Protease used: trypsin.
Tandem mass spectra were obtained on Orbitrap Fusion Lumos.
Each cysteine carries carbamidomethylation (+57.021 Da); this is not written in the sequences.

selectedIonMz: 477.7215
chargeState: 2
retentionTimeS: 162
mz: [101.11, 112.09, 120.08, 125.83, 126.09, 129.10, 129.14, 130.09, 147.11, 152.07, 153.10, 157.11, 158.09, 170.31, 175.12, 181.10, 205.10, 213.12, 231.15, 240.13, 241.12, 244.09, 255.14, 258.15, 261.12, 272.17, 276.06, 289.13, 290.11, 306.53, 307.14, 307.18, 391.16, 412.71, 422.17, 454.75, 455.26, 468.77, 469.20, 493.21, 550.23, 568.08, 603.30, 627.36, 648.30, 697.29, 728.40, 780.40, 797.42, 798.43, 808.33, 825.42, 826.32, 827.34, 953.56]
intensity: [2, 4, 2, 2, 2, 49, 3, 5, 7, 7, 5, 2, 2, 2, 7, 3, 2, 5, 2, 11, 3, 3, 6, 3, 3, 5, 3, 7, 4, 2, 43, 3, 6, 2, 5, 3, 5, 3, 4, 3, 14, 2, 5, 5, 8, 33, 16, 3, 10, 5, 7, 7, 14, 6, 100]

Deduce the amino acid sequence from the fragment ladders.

Taking the precursor at m/z 477.7215 with its charge of 2+, we get a neutral mass of 953.428 Da.

y ions in order from the C-terminus, measured from water plus a proton (19.018):
y1 147.11: +128.09 = K
y2 307.14: +160.03 = C(+57.02)
y3 422.17: +115.03 = D
y4 493.21: +71.04 = A
y5 550.23: +57.02 = G
y6 697.29: +147.06 = F
Last y -> MH+ (whole peptide): 257.15 = maybe E + K, or R + T; order not shown

b series | from N-terminus | start H+ (1.007):
b2 258.15: +257.14 = maybe E + K, or R + T; order not shown
b(n) 648.30: +390.15 = a gap that this step does not resolve
b(n) 808.33: +160.03 = C(+57.02)
The last b ion falls 128.10 short of MH+ minus water, which corresponds to K

Sequence with mass gaps: <257.14>FGADCK.

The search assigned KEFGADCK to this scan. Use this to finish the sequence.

257.14 Da is KE, whose residues add up to 257.138.
Whole peptide: calculated 953.428 Da, measured 953.428.

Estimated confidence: confident, 99%
Peak labels:
147.11,y1
307.14,y2
422.17,y3
493.21,y4
550.23,y5
697.29,y6
258.15,b2
648.30,b6
808.33,b7
129.10,y1-H2O
130.09,y1-NH3
289.13,y2-H2O
290.11,y2-NH3
240.13,b2-H2O
241.12,b2-NH3
101.11,a1
469.20,parent-NH3^2+
244.09,internal GAD
391.16,internal FGAD
120.08,immonium F